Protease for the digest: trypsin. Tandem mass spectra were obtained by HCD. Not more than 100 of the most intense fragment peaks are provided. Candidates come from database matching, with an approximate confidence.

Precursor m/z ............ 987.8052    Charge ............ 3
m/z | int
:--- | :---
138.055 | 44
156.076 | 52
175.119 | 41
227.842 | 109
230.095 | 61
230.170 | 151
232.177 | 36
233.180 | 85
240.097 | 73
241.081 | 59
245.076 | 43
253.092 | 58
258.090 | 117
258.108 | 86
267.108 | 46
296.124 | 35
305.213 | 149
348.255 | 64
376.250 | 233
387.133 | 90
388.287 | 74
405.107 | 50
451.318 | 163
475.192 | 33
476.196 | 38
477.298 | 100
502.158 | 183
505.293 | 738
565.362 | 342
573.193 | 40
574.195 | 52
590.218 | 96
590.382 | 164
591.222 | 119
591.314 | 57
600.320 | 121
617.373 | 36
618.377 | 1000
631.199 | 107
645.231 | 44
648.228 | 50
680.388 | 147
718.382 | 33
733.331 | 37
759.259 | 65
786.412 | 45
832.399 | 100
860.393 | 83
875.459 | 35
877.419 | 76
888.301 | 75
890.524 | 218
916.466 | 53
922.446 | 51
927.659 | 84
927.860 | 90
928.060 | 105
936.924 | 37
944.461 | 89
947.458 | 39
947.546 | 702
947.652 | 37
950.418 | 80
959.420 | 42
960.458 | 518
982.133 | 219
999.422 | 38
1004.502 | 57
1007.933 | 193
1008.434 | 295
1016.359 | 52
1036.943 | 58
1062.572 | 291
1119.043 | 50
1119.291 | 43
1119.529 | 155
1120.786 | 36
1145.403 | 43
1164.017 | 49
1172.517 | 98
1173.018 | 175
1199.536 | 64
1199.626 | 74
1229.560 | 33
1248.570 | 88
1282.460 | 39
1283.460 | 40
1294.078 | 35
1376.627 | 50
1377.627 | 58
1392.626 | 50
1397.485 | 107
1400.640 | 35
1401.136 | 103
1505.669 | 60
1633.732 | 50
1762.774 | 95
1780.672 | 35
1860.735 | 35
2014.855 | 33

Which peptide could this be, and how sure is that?
[TMTpro]-AEIPC[Carbamidomethyl]EDEQEQEHN[Deamidated]GPLDNK[TMTpro], 99%

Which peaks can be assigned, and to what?
451.32 = y1 | 565.36 = y2 | 680.39 = y3 | 890.52 = y5 | 947.55 = y6 | 1062.57 = y7 | 1199.63 = y8 | 600.32 = y8^2 | 1172.52 = y17^2 | 376.25 = b1 | 505.29 = b2 | 618.38 = b3 | 875.46 = b5 | 1004.50 = b6 | 1119.53 = b7 | 1248.57 = b8 | 1376.63 = b9 | 1505.67 = b10 | 1633.73 = b11 | 1762.77 = b12 | 950.42 = b13^2 | 2014.86 = b14 | 1007.93 = b14^2 | 591.31 = y8-H2O^2 | 999.42 = b14-NH3^2 | 348.26 = a1 | 477.30 = a2 | 590.38 = a3 | 982.13 = prec-NH3^3 | 230.10 = internal-PC[Carbamidomethyl]-CO | 240.10 = internal-EQ-H2O | 245.08 = internal-ED | 253.09 = internal-HN[Deamidated] | 258.09 = internal-PC[Carbamidomethyl] | 258.11 = internal-EQ | 267.11 = internal-EH | 387.13 = internal-PC[Carbamidomethyl]E | 405.11 = internal-C[Carbamidomethyl]ED | 502.16 = internal-PC[Carbamidomethyl]ED | 631.20 = internal-PC[Carbamidomethyl]EDE | 759.26 = internal-PC[Carbamidomethyl]EDEQ | 305.21 = whole tag | 1008.43 = b14^2 M+1 | 1173.02 = y17^2 M+1 | 1377.63 = b9 M+1

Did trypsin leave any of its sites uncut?
No, none.

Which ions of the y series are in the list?
y1, y2, y3, y5, y6, y7, y8 and y17.

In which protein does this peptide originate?
SRSF protein kinase 1 (SRPK1, Q96SB4), residues 451 to 470.